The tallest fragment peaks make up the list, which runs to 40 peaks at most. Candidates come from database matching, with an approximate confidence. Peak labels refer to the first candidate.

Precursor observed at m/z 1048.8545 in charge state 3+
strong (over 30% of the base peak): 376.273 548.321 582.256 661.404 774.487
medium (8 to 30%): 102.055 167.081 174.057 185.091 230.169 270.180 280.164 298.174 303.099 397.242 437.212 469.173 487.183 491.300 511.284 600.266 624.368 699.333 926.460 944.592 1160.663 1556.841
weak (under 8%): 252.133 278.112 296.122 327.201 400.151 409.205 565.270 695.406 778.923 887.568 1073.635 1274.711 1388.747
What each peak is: y_1+ +K(tmt) at 376.273; y_2+ +D at 491.300; y_3+ +G at 548.321; y_4+ +I at 661.404; y_5+ +L at 774.487; y_6+ +I at 887.568; y_7+ +G at 944.592; y_8+ +E at 1073.635; y_9+ +S at 1160.663; y_10+ +N at 1274.711; y_11+ +N at 1388.747; y_13+ +PA at 1556.841; y_13++ at 778.923; b_1+ +(ac)-M at 174.057; b_2+ +E at 303.099; b_3+ +P at 400.151; b_4+ +S at 487.183; b_5+ +I at 600.266; b_6+ +V at 699.333; b_8+ +NI at 926.460; b_4-H2O+ at 469.173; b_5-H2O+ at 582.256; internal PS-H2O at 167.081; internal PS at 185.091; internal PSI-H2O at 280.164; internal PSI at 298.174; internal IVN at 327.201; internal PSIV at 397.242; internal PSIVN at 511.284; internal PSIVNI at 624.368; immonium E at 102.055; cleaved tag at 230.169
ID: (ac)-MEPSIVNIAGPAANT(ph)PANNSEGILIGDK(tmt), secure
Calculated mass: 3143.5413 Da
Error: +0.1 ppm
Share of listed intensity explained: 92%
Protein match: Cyclin-L1a (ccnl1a, A4QP43)
Stretches of unproven order: N7-I8, A9-T15, P16-A17

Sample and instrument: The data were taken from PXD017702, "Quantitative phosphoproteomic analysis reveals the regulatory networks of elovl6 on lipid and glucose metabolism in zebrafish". The sample analysed here came from Danio rerio. Sample details: material: liver; extract: IMAC phosphopeptide enrichment; tmt mix: wild type and elovl6 knockout livers. Peptides were produced with trypsin as the protease. The instrument in this experiment was Q Exactive Plus; ions were fragmented by HCD.